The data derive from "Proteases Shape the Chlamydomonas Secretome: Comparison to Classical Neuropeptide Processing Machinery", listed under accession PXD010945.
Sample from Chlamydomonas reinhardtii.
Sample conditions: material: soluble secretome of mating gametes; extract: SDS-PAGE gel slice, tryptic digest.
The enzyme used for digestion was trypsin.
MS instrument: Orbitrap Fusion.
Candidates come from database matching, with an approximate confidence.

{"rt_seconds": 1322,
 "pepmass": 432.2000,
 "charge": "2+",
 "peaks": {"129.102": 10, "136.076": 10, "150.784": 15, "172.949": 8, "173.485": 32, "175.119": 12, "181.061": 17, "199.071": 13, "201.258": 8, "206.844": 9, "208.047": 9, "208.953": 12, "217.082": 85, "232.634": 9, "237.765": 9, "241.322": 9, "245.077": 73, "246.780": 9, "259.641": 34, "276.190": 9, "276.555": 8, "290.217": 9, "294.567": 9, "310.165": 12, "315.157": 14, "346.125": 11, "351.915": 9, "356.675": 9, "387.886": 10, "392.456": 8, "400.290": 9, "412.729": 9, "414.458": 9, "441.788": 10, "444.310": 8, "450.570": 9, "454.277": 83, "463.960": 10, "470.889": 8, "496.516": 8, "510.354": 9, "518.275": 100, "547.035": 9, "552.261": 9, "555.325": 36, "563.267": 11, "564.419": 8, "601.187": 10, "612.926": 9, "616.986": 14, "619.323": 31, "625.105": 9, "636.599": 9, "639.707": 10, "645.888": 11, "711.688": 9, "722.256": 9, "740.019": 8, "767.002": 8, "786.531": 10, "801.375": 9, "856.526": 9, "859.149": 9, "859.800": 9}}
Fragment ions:
175.119 y1
217.082 a2
245.077 b2
259.641 y4(2+)
310.165 y5(2+)
346.125 b3
454.277 y4-CH4SO
518.275 y4
555.325 y5-CH4SO
619.323 y5
Possible sequences:
#1 DETPM(ox)VR (favoured, 75%)
#2 another sequence or form (outside chance, 25%)